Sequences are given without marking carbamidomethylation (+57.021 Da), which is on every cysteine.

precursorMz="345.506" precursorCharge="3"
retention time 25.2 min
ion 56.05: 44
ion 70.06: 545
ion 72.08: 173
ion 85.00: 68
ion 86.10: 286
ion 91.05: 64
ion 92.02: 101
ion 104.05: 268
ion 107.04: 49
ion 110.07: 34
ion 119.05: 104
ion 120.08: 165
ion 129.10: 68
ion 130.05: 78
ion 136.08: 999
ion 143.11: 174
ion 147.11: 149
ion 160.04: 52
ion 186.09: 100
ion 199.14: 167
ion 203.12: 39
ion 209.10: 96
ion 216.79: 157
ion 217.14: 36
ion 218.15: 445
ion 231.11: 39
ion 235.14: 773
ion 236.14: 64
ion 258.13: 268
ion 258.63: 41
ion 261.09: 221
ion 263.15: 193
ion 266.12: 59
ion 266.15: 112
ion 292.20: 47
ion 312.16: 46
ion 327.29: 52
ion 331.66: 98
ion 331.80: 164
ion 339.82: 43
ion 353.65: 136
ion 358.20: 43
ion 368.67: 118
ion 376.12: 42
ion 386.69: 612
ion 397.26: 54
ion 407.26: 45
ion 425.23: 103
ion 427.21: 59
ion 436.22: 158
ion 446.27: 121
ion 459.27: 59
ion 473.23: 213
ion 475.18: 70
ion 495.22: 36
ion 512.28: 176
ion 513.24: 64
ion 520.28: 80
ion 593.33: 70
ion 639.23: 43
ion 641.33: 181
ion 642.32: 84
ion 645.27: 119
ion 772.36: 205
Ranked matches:
- YVMEDIHK (near certain, 99%)
PTMs: none | Molecular formula: C46H71N11O14S | Theoretical neutral mass: 1033.4903 Da | Explained intensity: 47% | Cleavages seen: 6 of 7 | Protein: dihydroxy-acid dehydratase (L484_017928, W9R9B5) | Position in protein: 361-368 | Precursor neutral mass: 1033.496 Da | Residues the ladder does not order: I6-H7
Annotation:
ion 56.05: 44 "n/a"
ion 70.06: 545 "n/a"
ion 72.08: 173 "immonium V"
ion 85.00: 68 "n/a"
ion 86.10: 286 "immonium L/I"
ion 91.05: 64 "n/a"
ion 92.02: 101 "n/a"
ion 104.05: 268 "immonium M"
ion 107.04: 49 "n/a"
ion 110.07: 34 "immonium H"
ion 119.05: 104 "n/a"
ion 120.08: 165 "n/a"
ion 129.10: 68 "n/a"
ion 130.05: 78 "n/a"
ion 136.08: 999 "immonium Y"
ion 143.11: 174 "n/a"
ion 147.11: 149 "y1"
ion 160.04: 52 "n/a"
ion 186.09: 100 "n/a"
ion 199.14: 167 "n/a"
ion 203.12: 39 "internal VM-CO"
ion 209.10: 96 "n/a"
ion 216.79: 157 "n/a"
ion 217.14: 36 "n/a"
ion 218.15: 445 "n/a"
ion 231.11: 39 "internal VM"
ion 235.14: 773 "a2"
ion 236.14: 64 "n/a"
ion 258.13: 268 "n/a"
ion 258.63: 41 "n/a"
ion 261.09: 221 "internal ME"
ion 263.15: 193 "n/a"
ion 266.12: 59 "n/a"
ion 266.15: 112 "n/a"
ion 292.20: 47 "n/a"
ion 312.16: 46 "y5-H2O++"
ion 327.29: 52 "n/a"
ion 331.66: 98 "n/a"
ion 331.80: 164 "n/a"
ion 339.82: 43 "n/a"
ion 353.65: 136 "n/a"
ion 358.20: 43 "n/a"
ion 368.67: 118 "n/a"
ion 376.12: 42 "internal MED"
ion 386.69: 612 "y6++"
ion 397.26: 54 "y3"
ion 407.26: 45 "n/a"
ion 425.23: 103 "n/a"
ion 427.21: 59 "n/a"
ion 436.22: 158 "y7++"
ion 446.27: 121 "n/a"
ion 459.27: 59 "n/a"
ion 473.23: 213 "n/a"
ion 475.18: 70 "n/a"
ion 495.22: 36 "n/a"
ion 512.28: 176 "y4"
ion 513.24: 64 "n/a"
ion 520.28: 80 "n/a"
ion 593.33: 70 "n/a"
ion 639.23: 43 "n/a"
ion 641.33: 181 "y5"
ion 642.32: 84 "n/a"
ion 645.27: 119 "n/a"
ion 772.36: 205 "y6"

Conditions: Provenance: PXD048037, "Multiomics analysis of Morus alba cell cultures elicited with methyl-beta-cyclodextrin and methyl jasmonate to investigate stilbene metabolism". The biological material was derived from Morus alba. Morus alba cell suspension cultures were elicited with methyl-beta-cyclodextrin plus methyl jasmonate to study stilbene biosynthesis. Elicited and control cultures were sampled over a time course, and label-free proteomics was run at 24, 48 and 72 hours alongside RNA-seq used to reannotate the genome. The protein sample was treated with trypsin for digestion. Fragment spectra were generated by CID and measured on 6550 iFunnel Q-TOF LC/MS.